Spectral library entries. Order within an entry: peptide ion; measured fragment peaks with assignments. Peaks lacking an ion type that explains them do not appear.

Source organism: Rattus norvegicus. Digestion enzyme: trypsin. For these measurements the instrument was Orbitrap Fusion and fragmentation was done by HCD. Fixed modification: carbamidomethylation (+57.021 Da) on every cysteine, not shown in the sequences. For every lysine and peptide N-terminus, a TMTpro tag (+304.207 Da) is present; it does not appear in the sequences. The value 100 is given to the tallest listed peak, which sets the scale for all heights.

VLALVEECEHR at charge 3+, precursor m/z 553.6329
158.092 ... 6 "y1-NH3";
175.119 ... 29 "y1";
201.123 ... 7 "internal VE-CO";
229.118 ... 4 "internal VE";
249.098 ... 3 "internal EH-H2O";
267.109 ... 3 "internal EH";
294.167 ... 4 "y2-H2O";
295.151 ... 3 "y2-NH3";
305.214 ... 12 "whole tag";
312.178 ... 32 "y2";
356.645 ... 2 "y5-H2O²⁺";
376.288 ... 18 "a1";
404.283 ... 50 "b1";
421.166 ... 3 "y6-H2O²⁺";
423.209 ... 3 "y3-H2O";
441.220 ... 3 "y3";
489.372 ... 3 "a2";
517.367 ... 62 "b2";
560.409 ... 7 "a3";
588.404 ... 100 "b3";
601.251 ... 16 "y4";
673.492 ... 6 "a4";
701.488 ... 39 "b4";
712.283 ... 6 "y5-H2O";
730.294 ... 20 "y5";
841.326 ... 8 "y6-H2O";
859.336 ... 24 "y6";
958.404 ... 11 "y7"
P(correct): 99%

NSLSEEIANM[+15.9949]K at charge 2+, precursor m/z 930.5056
305.214 ... 50 "whole tag";
391.262 ... 14 "a1";
419.257 ... 59 "b1";
451.320 ... 96 "y1";
478.294 ... 21 "a2";
488.278 ... 18 "b2-H2O";
506.289 ... 52 "b2";
534.356 ... 50 "y2-CH4SO";
591.379 ... 18 "a3";
598.354 ... 8 "y2";
601.363 ... 12 "b3-H2O";
619.372 ... 28 "b3";
648.400 ... 40 "y3-CH4SO";
706.405 ... 38 "b4";
719.436 ... 56 "y4-CH4SO";
783.434 ... 9 "y4";
807.454 ... 11 "a5";
817.437 ... 12 "b5-H2O";
832.521 ... 19 "y5-CH4SO";
835.448 ... 32 "b5";
936.492 ... 9 "a6";
961.562 ... 23 "y6-CH4SO";
964.489 ... 100 "b6";
1049.579 ... 9 "a7";
1077.574 ... 43 "b7";
1148.608 ... 18 "b8";
1177.636 ... 12 "y8-CH4SO";
1262.649 ... 17 "b9"
P(correct): 99%

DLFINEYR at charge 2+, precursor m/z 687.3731
120.081 ... 14 "Imm-F";
136.076 ... 26 "Imm-Y";
157.108 ... 4 "y1-H2O";
158.092 ... 20 "y1-NH3";
175.119 ... 52 "y1";
226.082 ... 5 "internal NE-H2O";
228.135 ... 7 "internal IN";
233.165 ... 6 "internal LF-CO";
244.093 ... 11 "internal NE";
261.160 ... 10 "internal LF";
305.214 ... 17 "whole tag";
321.155 ... 21 "y2-NH3";
338.182 ... 100 "y2";
357.176 ... 5 "internal INE";
375.202 ... 4 "internal FIN";
407.156 ... 5 "internal NEY";
420.241 ... 47 "b1";
467.224 ... 4 "y3";
504.244 ... 4 "internal FINE";
505.330 ... 4 "a2";
533.325 ... 31 "b2";
564.241 ... 12 "y4-NH3";
581.268 ... 9 "y4";
652.399 ... 12 "a3";
680.393 ... 55 "b3";
694.351 ... 8 "y5";
793.477 ... 15 "b4";
841.420 ... 8 "y6";
907.520 ... 11 "b5";
937.477 ... 5 "y7-NH3";
954.504 ... 96 "y7";
1036.564 ... 6 "b6"
P(correct): 99%